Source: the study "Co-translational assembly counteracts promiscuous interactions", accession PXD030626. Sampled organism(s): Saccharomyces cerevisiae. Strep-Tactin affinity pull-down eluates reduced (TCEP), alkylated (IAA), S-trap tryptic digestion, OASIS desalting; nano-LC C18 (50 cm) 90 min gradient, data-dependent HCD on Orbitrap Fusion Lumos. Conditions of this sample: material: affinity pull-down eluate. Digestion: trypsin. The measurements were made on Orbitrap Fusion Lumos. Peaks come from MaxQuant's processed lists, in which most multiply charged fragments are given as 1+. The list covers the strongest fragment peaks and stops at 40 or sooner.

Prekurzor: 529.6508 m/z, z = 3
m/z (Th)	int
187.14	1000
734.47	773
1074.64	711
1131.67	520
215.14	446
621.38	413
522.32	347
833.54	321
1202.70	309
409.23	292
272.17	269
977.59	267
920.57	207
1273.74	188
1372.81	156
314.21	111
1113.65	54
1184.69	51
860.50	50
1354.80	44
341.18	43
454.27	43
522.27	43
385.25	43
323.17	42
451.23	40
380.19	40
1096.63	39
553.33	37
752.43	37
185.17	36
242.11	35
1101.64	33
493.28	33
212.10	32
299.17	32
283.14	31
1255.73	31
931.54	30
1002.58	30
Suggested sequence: TIVAAGPGSVLVIHPR (confident)
Modified residues: none
Chemical formula: C72H123N21O19
Calculated mass: 1585.9304 Da
Backbone bonds with an ion: 13 of 15
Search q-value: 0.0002
Organism: Saccharomyces cerevisiae
Precursor neutral mass: 1585.931 Da
Peak annotations: {"a2": 187.14, "int. GPG": 212.10, "b2": 215.14, "int. PGS": 242.11, "y2": 272.17, "int. AGPG": 283.14, "int. VAAG": 299.17, "b3": 314.21, "int. PGSV": 341.18, "b4": 385.25, "y3": 409.23, "int. PGSVL": 454.27, "y4": 522.32, "int. PGSVLV": 553.33, "y5": 621.38, "y6": 734.47, "y7": 833.54, "y8": 920.57, "y9": 977.59, "y10": 1074.64, "y11-H2O": 1113.65, "y11": 1131.67, "y12-H2O": 1184.69, "y12": 1202.70, "y13-H2O": 1255.73, "y13": 1273.74, "y14-H2O": 1354.80, "y14": 1372.81}